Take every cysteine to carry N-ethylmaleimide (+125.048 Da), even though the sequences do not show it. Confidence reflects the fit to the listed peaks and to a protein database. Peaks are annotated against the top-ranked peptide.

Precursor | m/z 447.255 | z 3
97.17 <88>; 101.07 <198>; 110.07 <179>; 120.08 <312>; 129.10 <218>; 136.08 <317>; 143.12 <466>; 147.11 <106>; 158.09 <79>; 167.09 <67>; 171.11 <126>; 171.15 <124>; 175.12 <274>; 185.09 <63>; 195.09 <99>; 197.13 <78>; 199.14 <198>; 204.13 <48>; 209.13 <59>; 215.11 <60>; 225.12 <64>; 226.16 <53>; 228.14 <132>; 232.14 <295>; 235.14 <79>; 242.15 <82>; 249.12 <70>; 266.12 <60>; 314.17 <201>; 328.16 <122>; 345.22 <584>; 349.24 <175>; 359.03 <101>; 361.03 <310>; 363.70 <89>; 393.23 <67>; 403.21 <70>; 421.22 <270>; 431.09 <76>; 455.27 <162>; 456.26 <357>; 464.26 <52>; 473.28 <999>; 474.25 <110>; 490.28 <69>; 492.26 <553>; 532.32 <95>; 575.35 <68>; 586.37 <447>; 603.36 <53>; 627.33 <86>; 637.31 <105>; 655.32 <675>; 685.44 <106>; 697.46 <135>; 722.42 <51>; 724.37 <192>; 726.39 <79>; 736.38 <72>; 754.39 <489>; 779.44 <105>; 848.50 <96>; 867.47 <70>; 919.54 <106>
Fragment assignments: 101.07: Q immonium, 110.07: H immonium, 136.08: Y immonium, 143.12: int LG-CO, 158.09: y1-NH3, 167.09: int GH-CO, 171.11: int LG, 175.12: y1, 195.09: int GH, 199.14: a2, 209.13: b2-H2O, 215.11: y2-NH3, 232.14: y2, 242.15: int IQ, 266.12: int GHA, 328.16: b6^2, 345.22: y3, 393.23: a4, 403.21: b4-H2O, 421.22: b4, 455.27: y4-H2O, 456.26: y4-NH3, 464.26: a5, 473.28: y4, 474.25: b5-H2O, 492.26: b5, 586.37: y5, 627.33: a6, 637.31: b6-H2O, 655.32: b6, 685.44: y6, 726.39: a7, 736.38: b7-H2O, 754.39: b7, 848.50: y7, 867.47: b8, 919.54: y8
Match: (+42.01)-ALGHAYVIQLGR [85%]; or another sequence or form [15%]
Mods: acetylation on the N-terminus; Monoisotopic mass: 1338.7408 Da; Explained intensity: 72%; Protein's organism: Drosophila melanogaster

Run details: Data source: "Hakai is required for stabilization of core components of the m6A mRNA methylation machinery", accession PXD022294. In terms of species, the sample is from Drosophila melanogaster. Experimental condition: strain: S2R+; material: cells; genotype: control knockdown (lacZ dsRNA). Digestion enzyme: trypsin. Run on Q Exactive Plus, fragmented with HCD.